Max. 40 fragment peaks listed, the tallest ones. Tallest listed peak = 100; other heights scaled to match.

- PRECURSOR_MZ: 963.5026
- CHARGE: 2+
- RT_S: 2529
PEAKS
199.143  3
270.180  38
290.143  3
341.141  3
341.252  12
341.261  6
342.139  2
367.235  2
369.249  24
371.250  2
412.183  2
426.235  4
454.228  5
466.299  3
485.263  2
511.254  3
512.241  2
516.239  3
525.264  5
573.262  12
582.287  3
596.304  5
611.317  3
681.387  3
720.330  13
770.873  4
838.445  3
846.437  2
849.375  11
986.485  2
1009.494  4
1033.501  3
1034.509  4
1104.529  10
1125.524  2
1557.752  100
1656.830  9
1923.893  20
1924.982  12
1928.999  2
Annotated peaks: 199.14: b2+, 270.18: b3+, 290.14: y2+, 341.25: a4+, 367.24: VAVP internal, 369.25: b4+, 454.23: PGGEI internal, 466.30: b5+, 516.24: y4+, 525.26: PGGEIA internal, 573.26: y5+, 720.33: y6+, 770.87: y15-NH3++, 849.38: y7+, 1033.50: y9+, 1034.51: y9+ isotope, 1104.53: y10+, 1557.75: y15+, 1656.83: y16+
Best match: VVAVPGGEIAALEFGPEDR
Estimated probability: 99%
Elemental formula: C86H136N22O28
Precursor mass error: +0.6 ppm
Cleavages seen: 11 of 18
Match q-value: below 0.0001
From protein: Alpha/beta hydrolase superfamily protein (CCNA_00360, A0A0H3C6M5)
Position in protein: 13-31
Precursor neutral mass: 1924.991 Da
Order not shown by the fragments: G6-I9, A11-L12, P16-E17, D18-R19
Probable second peptide in the scan: APDAGVAMAMYNLDESIR/2 at m/z 962.45, with 412.18: b5+, 511.25: b6+, 582.29: b7+, 1009.49: y8+

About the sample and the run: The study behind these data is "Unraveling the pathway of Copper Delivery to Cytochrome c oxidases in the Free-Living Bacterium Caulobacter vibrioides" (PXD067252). Sample: Caulobacter vibrioides NA1000. Recorded for this sample: strain: NA1000; material: whole cells. Peptides were generated by digestion with trypsin. Instrument used: timsTOF Pro.